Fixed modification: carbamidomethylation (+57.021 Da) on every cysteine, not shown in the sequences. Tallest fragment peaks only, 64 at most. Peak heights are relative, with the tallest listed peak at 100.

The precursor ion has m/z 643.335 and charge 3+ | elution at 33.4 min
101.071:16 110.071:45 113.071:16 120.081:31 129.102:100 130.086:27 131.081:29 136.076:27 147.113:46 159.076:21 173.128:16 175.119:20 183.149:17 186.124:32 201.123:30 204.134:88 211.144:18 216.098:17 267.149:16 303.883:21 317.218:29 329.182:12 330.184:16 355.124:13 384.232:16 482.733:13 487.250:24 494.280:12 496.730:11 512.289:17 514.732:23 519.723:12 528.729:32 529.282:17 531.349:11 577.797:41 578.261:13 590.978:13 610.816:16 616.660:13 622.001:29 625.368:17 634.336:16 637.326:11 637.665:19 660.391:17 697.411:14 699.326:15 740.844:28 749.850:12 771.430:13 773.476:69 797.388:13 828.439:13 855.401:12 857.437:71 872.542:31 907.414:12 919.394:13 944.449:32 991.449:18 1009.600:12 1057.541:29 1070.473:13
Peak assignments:
immonium Q	101.071
immonium H	110.071
y1-H2O	129.102
y1-NH3	130.086
a2	131.081
y1	147.113
b2	159.076
y2-H2O	186.124
y2	204.134
internal TN	216.098
y3	317.218
b9-H2O(2+)	519.723
b9(2+)	528.729
y5	531.349
b10(2+)	578.261
prec-CH4SO(3+)	622.001
prec-H2O(3+)	637.326
prec-NH3(3+)	637.665
y6	660.391
y12(2+)	697.411
b12(2+)	699.326
b13-H2O(2+)	740.844
b13(2+)	749.850
y7	773.476
b14-H2O(2+)	797.388
y14(2+)	828.439
y8	872.542
b8	919.394
y9	1009.600
Interpretation: GTNDM(+15.99)KQQHVIETLIGK
Chance of being right: 0.99
Formula: C81H138N24O28S
Explained intensity: 54%
Bonds covered: 12 of 16
From protein: T-complex protein 1 subunit epsilon (CCT5, P48643)
Species: Homo sapiens
Precursor neutral mass: 1926.983 Da
Order not shown by the fragments: G1-T2, D4-M5, K6-Q8

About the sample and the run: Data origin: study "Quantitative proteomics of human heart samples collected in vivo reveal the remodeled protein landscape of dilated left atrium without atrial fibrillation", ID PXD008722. Sample organism: Homo sapiens. Experimental condition: material: right atrium biopsy; clinical group: mitral valve regurgitation; fraction: 1. Digest: trypsin. The peptide ions were fragmented by HCD; the mass spectrometer was Q Exactive.